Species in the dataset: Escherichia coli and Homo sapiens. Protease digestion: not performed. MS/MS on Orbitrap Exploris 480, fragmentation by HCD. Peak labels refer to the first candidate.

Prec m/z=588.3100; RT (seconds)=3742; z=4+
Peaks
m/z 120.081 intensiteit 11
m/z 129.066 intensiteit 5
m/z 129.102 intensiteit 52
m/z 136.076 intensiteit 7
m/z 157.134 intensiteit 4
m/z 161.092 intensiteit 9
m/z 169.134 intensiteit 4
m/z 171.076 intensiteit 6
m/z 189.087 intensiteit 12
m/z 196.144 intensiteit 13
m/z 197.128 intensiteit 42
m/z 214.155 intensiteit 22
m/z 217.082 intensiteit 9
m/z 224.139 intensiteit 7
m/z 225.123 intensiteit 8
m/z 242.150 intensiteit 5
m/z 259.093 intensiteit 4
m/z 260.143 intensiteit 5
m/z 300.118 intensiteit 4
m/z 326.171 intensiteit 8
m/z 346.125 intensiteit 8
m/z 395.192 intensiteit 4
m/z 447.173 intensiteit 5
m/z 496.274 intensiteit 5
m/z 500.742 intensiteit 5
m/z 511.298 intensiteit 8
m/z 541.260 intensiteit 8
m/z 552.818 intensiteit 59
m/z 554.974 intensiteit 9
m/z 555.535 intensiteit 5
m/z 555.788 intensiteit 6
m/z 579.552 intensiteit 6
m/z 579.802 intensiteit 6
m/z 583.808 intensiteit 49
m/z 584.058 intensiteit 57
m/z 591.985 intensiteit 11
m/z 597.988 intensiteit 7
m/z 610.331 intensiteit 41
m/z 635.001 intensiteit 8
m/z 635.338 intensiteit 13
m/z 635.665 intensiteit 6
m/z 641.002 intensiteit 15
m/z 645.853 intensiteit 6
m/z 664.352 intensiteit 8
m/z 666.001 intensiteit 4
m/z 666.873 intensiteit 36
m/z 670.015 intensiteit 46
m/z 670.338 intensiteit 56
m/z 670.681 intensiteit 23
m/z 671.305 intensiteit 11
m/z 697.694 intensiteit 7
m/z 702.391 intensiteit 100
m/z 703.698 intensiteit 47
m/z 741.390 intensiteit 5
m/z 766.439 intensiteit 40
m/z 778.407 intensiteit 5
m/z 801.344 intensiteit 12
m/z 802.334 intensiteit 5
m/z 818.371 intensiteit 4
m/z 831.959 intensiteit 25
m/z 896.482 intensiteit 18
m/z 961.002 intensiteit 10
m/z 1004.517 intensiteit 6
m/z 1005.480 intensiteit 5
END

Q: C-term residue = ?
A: Leucine or isoleucine, i.e. L/I.

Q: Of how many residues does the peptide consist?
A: It contains 20 residues.

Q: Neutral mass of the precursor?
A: 2349.211 Da, the result of (m/z minus 1.00728) times 4.

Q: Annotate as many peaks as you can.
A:
mz,ion
552.818,y9++
610.331,y10++ +D
666.873,y11++ +I
702.391,y12++ +A
766.439,y13++ +K
511.298,y13+++
831.959,y14++ +M
554.974,y14+++
896.482,y15++ +E
597.988,y15+++
961.002,y16++ +E
641.002,y16+++
1004.517,y17++ +S
670.015,y17+++
703.698,y18+++ +T
741.390,y19+++ +L
242.150,b2 +QL
224.139,b2-H2O
225.123,b2-NH3
326.171,b3-NH3
541.260,b5-H2O
801.344,b7-H2O
802.334,b7-NH3
500.742,b9-H2O++
214.155,a2
583.808,parent-H2O++++
584.058,parent-NH3++++
161.092,int TS-CO
171.076,int TS-H2O
189.087,int TS
217.082,int SE
259.093,int EE
260.143,int MK
346.125,int SEE
447.173,int TSEE
136.076,imm. Y

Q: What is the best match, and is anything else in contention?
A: QLTSEEMKAIDGLNRNVRYL
Certainty: very strong
Competing matches: none

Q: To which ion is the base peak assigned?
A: That's y12++ at m/z 702.391, in other words the last 12 residues (AIDGLNRNVRYL), charge 2+.

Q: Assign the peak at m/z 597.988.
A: m/z 597.988 is due to y15+++, that is, the last 15 residues (EMKAIDGLNRNVRYL), charge 3+.

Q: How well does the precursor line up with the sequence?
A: The computed m/z is 588.3100; the error is therefore -0.1 ppm.